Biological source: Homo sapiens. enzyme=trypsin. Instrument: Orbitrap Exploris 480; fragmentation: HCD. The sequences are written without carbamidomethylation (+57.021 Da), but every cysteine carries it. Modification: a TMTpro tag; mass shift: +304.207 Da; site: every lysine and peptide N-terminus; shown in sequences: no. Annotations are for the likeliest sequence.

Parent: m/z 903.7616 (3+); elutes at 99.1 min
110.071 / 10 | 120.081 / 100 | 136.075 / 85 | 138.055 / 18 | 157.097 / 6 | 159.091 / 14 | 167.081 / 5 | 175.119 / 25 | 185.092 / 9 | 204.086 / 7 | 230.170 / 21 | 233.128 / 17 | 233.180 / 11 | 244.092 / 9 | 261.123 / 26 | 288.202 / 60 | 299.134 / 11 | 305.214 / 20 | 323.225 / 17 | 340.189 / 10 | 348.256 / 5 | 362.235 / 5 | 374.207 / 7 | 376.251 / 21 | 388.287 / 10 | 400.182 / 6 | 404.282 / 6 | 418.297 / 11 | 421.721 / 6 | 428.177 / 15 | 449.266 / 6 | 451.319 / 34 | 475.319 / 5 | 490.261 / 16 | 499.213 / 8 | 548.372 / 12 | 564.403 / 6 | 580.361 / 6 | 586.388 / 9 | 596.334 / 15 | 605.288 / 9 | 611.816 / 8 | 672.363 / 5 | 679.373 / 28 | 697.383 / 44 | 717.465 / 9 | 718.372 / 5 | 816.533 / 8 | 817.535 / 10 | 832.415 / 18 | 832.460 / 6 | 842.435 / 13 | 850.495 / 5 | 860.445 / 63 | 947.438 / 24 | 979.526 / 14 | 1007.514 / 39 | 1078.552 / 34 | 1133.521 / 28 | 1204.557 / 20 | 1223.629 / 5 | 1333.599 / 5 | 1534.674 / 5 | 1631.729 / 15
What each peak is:
* 175.12 = y1
* 288.20 = y2
* 490.26 = y4
* 605.29 = y5
* 718.37 = y6
* 832.42 = y7
* 947.44 = y8
* 1133.52 = y9
* 1204.56 = y10
* 1333.60 = y11
* 1534.67 = y13
* 1631.73 = y14
* 362.24 = b1
* 449.27 = b2
* 596.33 = b3
* 697.38 = b4
* 860.45 = b5
* 1007.51 = b6
* 1078.55 = b7
* 679.37 = b4-H2O
* 842.44 = b5-H2O
* 979.53 = a6
* 157.10 = int PS-CO
* 167.08 = int PS-H2O
* 185.09 = int PS
* 244.09 = int NE
* 299.13 = int PSN
* 428.18 = int PSNE
* 499.21 = int PSNEA
* 120.08 = immonium F
* 136.08 = immonium Y
* 159.09 = immonium W
* 305.21 = intact tag
Ranking:
1. GSFTYFAPSNEAWDNLDSDIR | 99%
Mass error: -1.8 ppm; Intensity explained: 70%; Cleavages seen: 18 of 20; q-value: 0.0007; From protein: Periostin (POSTN, Q15063); Residues: 130-150; Organism: Homo sapiens; Residues the ladder does not order: S9-N10, S18-D19